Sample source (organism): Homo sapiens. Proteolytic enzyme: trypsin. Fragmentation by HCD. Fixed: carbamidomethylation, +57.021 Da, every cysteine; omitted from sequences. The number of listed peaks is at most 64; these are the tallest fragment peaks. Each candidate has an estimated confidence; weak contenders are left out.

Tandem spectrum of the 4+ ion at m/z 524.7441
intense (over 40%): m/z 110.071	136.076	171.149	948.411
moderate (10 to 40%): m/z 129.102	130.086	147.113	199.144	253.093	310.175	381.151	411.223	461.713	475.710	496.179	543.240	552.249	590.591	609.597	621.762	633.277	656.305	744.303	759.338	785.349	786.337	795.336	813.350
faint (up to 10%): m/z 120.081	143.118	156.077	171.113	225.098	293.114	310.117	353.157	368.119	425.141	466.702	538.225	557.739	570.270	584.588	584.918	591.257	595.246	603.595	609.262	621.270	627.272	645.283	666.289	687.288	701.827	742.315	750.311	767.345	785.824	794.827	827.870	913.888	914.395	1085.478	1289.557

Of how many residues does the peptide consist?
Its length is 18 residues.

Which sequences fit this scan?
VVAGN[Deamidated]HDIGFHYEMNTYK - 0.98

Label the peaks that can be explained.
- a2, 171.15
- Imm-H, 110.07
- Imm-Y, 136.08
- y7, 948.41
- y16+++, 633.28
- y6, 785.35
- y1, 147.11
- b2, 199.14
- y8++, 543.24
- y1-H2O, 129.10
- y13+++, 552.25
- y1-NH3, 130.09
- y12++, 759.34
- y2, 310.18
- y15+++, 609.60
- y5, 656.31
- y14+++, 590.59
- y3, 411.22
- N[Deamidated]H internal, 253.09
- AGN[Deamidated]H internal, 381.15
- y11++, 701.83
- VA-CO internal, 143.12
- y15++ M+1, 914.40
- N[Deamidated]HD internal, 368.12
- y13++, 827.87
- GN[Deamidated]HD internal, 425.14
- y10, 1289.56
- N[Deamidated]H-CO internal, 225.10
- y10++, 645.28
- y8, 1085.48
- y6-H2O, 767.35
- VA internal, 171.11
- Imm-F, 120.08
- y15++, 913.89
- YE internal, 293.11